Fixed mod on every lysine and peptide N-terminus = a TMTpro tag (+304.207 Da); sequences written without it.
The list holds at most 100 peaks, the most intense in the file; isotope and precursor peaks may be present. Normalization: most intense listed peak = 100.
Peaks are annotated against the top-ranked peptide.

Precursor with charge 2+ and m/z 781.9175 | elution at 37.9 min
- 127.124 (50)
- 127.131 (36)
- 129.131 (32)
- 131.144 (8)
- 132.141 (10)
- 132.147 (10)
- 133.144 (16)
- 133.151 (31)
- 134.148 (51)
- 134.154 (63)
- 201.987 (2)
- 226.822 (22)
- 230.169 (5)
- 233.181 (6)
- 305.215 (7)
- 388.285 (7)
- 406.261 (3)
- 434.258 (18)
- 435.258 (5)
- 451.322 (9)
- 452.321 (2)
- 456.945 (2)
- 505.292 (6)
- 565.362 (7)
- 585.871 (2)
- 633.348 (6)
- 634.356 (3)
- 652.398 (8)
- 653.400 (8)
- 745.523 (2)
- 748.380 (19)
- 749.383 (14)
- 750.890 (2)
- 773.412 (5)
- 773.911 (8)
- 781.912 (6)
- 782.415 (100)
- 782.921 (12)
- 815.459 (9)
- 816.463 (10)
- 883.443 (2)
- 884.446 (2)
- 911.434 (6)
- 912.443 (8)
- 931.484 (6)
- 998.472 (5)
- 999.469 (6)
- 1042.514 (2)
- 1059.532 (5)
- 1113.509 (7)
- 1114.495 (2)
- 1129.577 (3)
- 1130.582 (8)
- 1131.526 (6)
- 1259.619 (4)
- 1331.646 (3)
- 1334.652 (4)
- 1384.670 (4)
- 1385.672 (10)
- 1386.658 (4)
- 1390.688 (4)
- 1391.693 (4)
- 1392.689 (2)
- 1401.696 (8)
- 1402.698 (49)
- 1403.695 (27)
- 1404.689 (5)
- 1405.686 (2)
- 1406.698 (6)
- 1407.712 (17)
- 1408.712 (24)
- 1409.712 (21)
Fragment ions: reporter at 127.124, reporter at 127.131, reporter at 129.131, reporter at 131.144, reporter at 132.141, reporter at 132.147, reporter at 133.144, reporter at 133.151, reporter at 134.148, reporter at 134.154, whole tag at 305.215, a1 at 406.261, b1 at 434.258, b1 13C at 435.258, y1 at 451.322, y1 13C at 452.321, b2 at 505.292, y2 at 565.362, b3 at 633.348, b3 13C at 634.356, y3 at 652.398, b4 at 748.380, b4 13C at 749.383, precursor-NH3^2+ at 773.412, precursor-NH3^2+ 13C at 773.911, y4 at 815.459, a5 at 883.443, b5 at 911.434, b6 at 998.472, b6 13C at 999.469, y7 at 1129.577
Possible sequences:
1. EAQDYSNK: confident, 99%
Molecular formula: C55[13C]14H109N13[15N]4O23 | Calculated mass: 1561.8233 Da | Bonds covered: 7 of 7 | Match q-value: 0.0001 | Species: Bdellovibrio bacteriovorus | Observed mass: 1561.820 Da

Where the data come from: organism=Bdellovibrio bacteriovorus HD100. Sample details: strain: HD100 and K-12 MG1655; material: cell pellet; genotype: wild type; medium: Ca/HEPES buffer. The digestion used trypsin. Tandem mass spectra were obtained on Orbitrap Fusion Lumos.